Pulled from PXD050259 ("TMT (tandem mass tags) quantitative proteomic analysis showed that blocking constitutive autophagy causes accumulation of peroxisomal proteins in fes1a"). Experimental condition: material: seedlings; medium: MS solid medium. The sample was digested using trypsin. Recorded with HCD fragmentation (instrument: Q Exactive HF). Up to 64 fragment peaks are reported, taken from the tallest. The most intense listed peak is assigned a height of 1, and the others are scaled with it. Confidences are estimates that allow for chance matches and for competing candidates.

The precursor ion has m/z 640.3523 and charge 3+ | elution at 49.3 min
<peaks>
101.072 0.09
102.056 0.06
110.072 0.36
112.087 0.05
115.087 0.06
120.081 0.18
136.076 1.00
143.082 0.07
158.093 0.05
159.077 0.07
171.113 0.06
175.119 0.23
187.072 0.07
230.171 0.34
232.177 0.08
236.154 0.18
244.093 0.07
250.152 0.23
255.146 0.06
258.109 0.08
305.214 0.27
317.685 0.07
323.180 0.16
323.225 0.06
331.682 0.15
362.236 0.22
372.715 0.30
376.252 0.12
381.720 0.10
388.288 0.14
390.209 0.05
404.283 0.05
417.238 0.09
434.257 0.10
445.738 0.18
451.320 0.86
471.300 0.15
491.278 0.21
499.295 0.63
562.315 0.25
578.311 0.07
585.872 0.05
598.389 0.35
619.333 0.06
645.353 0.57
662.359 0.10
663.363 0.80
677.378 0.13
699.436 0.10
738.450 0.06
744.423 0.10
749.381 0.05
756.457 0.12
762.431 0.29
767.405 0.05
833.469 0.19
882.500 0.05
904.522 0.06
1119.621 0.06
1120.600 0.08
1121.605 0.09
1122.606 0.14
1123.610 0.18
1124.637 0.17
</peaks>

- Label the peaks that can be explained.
  451.320 → y1 +K[TMTpro]
598.389 → y2 +F
699.436 → y3 +T
756.457 → y4 +G
376.252 → b1 +[TMTpro]-A
491.278 → b2 +D
562.315 → b3 +A
663.363 → b4 +T
762.431 → b5 +V
833.469 → b6 +A
738.450 → y4-18
882.500 → y6-18
645.353 → b4-18
744.423 → b5-18
244.093 → ADG internal
258.109 → AAD internal
120.081 → imm(F)
305.214 → whole tag

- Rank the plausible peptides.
  #1 [TMTpro]-ADATVAADGSGTFK[TMTpro], probability 0.99

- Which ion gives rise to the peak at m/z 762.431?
  At m/z 762.431 the ion is b5, which denotes the first 5 residues (ADATV), charge 1+.